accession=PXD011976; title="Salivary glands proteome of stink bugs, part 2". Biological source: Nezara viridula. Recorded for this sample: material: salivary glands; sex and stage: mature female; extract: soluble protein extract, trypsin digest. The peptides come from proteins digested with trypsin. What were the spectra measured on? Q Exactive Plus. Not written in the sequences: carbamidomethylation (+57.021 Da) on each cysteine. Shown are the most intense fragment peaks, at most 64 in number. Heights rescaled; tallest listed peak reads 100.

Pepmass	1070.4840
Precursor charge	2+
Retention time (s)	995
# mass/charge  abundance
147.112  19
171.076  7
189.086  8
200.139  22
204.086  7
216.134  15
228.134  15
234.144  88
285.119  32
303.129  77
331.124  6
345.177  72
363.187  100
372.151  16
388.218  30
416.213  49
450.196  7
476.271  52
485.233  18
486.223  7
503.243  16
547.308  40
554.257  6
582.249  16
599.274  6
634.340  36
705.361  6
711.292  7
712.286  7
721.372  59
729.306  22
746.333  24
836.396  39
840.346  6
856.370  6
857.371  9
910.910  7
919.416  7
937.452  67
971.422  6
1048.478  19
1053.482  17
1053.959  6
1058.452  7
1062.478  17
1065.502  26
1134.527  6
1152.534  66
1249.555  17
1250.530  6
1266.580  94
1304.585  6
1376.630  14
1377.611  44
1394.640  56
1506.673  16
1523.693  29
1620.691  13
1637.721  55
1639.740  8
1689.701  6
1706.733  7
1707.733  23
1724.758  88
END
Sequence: STNLSNEQNSQTDSSAIESK
Estimated probability: 0.99
Next best: none close
Modified residues: none | Chemical formula: C83H138N26O40 | Calculated mass: 2138.9564 Da | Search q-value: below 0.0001 | Species: Nezara viridula | Order not fixed by the main ion series: S1-T2
Annotated peaks: {"363.187": "y3", "1266.580": "y12", "1724.758": "y16", "234.144": "y2", "303.129": "b3", "345.177": "y3-18", "937.452": "y9", "1152.534": "y11", "721.372": "y7", "1394.640": "y13", "1637.721": "y15", "476.271": "y4", "416.213": "b4", "1377.611": "y13-17", "547.308": "y5", "836.396": "y8", "634.340": "y6", "285.119": "b3-18", "388.218": "a4", "1523.693": "y14", "1065.502": "y10", "746.333": "b7", "1707.733": "y16-17", "729.306": "b7-17", "200.139": "int. NL-28", "1048.478": "y10-17", "147.112": "y1", "485.233": "b5-18", "1249.555": "y12-17", "372.151": "int. NEQ", "503.243": "b5", "228.134": "int. NL", "216.134": "y2-18", "1376.630": "y13-18", "1620.691": "y15-17", "857.371": "b8-17", "189.086": "b2", "919.416": "y17^2", "171.076": "b2-18", "910.910": "y17-17^2", "486.223": "b5-17", "1706.733": "y16-18", "856.370": "b8-18", "1134.527": "y11-18", "331.124": "int. SNE", "1304.585": "b12", "599.274": "b6-18"}